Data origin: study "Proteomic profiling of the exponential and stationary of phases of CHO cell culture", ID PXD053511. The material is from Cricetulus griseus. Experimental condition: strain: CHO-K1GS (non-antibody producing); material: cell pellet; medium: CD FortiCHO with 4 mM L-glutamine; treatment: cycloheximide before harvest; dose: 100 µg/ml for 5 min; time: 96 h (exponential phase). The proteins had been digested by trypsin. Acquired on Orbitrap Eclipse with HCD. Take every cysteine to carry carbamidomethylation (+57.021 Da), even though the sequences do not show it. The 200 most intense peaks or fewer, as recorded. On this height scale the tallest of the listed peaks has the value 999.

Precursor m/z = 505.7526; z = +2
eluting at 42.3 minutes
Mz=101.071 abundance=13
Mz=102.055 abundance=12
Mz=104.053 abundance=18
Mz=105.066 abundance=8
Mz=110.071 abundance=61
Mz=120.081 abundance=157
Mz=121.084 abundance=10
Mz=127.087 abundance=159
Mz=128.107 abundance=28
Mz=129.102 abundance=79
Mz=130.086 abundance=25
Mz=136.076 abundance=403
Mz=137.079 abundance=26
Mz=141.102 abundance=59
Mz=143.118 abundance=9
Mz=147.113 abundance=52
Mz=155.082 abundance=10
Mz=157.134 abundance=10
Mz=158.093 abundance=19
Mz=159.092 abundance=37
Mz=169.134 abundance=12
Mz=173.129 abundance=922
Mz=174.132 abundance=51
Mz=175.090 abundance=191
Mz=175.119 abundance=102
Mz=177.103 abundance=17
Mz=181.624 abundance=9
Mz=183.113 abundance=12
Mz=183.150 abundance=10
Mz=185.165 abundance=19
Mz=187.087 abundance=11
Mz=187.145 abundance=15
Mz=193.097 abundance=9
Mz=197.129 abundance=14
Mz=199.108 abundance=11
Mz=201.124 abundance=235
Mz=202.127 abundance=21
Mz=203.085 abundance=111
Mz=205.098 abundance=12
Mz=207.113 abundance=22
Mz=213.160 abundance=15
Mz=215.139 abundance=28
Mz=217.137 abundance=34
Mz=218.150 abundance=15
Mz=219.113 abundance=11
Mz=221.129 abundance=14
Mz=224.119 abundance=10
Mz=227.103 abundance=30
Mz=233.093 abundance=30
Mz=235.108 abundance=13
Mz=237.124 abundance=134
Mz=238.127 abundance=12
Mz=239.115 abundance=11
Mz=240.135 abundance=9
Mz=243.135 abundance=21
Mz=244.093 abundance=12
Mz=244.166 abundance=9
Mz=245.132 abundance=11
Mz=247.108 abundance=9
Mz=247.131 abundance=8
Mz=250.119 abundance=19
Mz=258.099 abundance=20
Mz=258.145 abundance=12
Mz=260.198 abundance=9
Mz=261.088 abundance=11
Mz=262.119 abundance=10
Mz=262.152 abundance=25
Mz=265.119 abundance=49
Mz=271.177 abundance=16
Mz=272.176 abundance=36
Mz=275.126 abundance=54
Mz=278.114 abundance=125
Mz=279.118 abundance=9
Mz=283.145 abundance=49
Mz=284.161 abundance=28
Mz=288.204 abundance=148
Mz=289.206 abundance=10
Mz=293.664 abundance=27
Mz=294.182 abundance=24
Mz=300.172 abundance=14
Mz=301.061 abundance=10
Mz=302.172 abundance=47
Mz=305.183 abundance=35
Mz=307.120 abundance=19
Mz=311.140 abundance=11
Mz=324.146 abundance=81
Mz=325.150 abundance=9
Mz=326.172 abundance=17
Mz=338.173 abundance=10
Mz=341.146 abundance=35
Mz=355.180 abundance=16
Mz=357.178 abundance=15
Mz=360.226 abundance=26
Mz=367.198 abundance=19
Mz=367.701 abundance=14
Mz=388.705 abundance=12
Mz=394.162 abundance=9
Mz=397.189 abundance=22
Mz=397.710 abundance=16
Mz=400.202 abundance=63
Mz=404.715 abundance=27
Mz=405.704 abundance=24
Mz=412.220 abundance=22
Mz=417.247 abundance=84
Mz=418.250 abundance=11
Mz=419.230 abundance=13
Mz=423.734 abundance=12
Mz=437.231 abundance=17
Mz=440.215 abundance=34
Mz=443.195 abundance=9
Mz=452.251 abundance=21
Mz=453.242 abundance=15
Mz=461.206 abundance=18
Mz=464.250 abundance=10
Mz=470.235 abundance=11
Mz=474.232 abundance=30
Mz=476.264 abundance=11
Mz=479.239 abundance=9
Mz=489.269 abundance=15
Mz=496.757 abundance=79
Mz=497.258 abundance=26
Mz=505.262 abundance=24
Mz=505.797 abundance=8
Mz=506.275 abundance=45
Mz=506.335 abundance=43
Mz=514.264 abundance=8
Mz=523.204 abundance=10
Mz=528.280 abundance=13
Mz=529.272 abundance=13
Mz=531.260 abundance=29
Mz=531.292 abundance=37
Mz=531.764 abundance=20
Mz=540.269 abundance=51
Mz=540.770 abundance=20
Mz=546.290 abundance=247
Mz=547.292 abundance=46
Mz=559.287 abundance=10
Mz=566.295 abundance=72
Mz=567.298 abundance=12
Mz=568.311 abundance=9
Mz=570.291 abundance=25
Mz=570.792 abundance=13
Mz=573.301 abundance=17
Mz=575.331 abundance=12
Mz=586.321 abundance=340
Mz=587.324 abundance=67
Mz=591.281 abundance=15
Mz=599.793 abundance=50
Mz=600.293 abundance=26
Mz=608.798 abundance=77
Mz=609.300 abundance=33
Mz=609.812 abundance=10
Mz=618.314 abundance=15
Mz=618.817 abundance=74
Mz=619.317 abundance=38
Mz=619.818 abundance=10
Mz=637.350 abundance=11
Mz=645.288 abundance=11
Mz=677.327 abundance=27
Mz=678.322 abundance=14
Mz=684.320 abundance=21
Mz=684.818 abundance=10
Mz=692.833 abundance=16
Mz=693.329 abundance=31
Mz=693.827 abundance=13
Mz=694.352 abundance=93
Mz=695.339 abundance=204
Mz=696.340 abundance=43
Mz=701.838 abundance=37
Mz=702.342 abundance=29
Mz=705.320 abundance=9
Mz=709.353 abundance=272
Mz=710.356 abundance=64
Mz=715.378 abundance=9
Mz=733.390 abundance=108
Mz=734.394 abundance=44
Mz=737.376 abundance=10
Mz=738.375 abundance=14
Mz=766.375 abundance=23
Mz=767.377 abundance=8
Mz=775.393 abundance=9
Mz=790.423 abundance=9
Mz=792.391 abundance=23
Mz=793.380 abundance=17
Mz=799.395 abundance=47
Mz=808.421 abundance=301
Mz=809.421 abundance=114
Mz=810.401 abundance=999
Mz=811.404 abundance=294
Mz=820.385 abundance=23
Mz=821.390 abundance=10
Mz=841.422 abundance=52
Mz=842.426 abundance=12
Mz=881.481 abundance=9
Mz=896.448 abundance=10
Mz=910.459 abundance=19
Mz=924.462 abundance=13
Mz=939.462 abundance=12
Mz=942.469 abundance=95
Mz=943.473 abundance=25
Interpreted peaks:
147.113,y1
218.150,y2
305.183,y3
452.251,y4
566.295,y5
695.339,y6
808.421,y7
404.715,y7 2+
939.462,y8
470.235,y8 2+
203.085,b2
129.102,y1-H2O
130.086,y1-NH3
201.124,y2-NH3
677.327,y6-H2O
175.090,a2
102.055,immonium E
104.053,immonium M
120.081,immonium F
121.084,immonium F iso1
202.127,y2-NH3 iso1
567.298,y5 iso1
696.340,y6 iso1
809.421,y7 iso1
Peptide call: AMIENFSAK
Confidence: 99%
Mods: none | Precursor error: +0.4 ppm | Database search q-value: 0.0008
Another precursor seems to contribute: SITYEELR [z=2] - y1 175.119, y2 288.204, b3 302.172, y3 417.247, y4 546.290, y5 709.353, y6 810.401